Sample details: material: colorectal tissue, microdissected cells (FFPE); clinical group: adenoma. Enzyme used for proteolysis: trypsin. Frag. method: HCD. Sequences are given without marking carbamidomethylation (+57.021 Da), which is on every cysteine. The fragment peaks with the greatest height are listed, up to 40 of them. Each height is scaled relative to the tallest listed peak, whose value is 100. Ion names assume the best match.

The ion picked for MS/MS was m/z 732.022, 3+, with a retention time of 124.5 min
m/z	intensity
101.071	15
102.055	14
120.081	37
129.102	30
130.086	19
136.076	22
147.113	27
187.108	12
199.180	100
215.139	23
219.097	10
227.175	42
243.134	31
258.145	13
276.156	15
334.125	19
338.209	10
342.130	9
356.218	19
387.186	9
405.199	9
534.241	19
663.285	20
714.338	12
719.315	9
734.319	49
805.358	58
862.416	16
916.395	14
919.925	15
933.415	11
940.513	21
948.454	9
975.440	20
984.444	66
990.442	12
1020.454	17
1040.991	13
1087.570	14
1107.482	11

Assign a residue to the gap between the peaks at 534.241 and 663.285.
The separation is 129.044, consistent with glutamate (E) at residue mass 129.043.

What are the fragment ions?
147.113: y1, 276.156: y2, 405.199: y3, 534.241: y4, 663.285: y5, 734.319: y6, 805.358: y7, 933.415: y8, 1020.454: y9, 1107.482: y10, 862.416: y15++, 919.925: y16++, 984.444: y17++, 1040.991: y18++, 227.175: b2, 356.218: b3, 940.513: b8, 1087.570: b9, 129.102: y1-H2O, 130.086: y1-NH3, 258.145: y2-H2O, 387.186: y3-H2O, 916.395: y8-NH3, 975.440: y17-H2O++, 338.209: b3-H2O, 199.180: a2, 215.139: internal-LE-CO, 243.134: internal-LE, 101.071: imm. Q, 102.055: imm. E, 120.081: imm. F

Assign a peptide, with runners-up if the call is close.
LLEDRLAEFSSQAAEEEEK
How sure: 98%
Could also be: n/a

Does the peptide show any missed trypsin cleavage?
1 in total, after R5.

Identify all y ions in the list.
y1, y2, y3, y4, y5, y6, y7, y8, y9, y10, y15, y16, y17 and y18.

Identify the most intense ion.
m/z 199.180 is a2: the first 2 residues (LL), charge 1+, minus CO.

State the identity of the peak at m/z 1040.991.
The peak at m/z 1040.991 is assigned to y18++, which represents the last 18 residues (LEDRLAEFSSQAAEEEEK), charge 2+.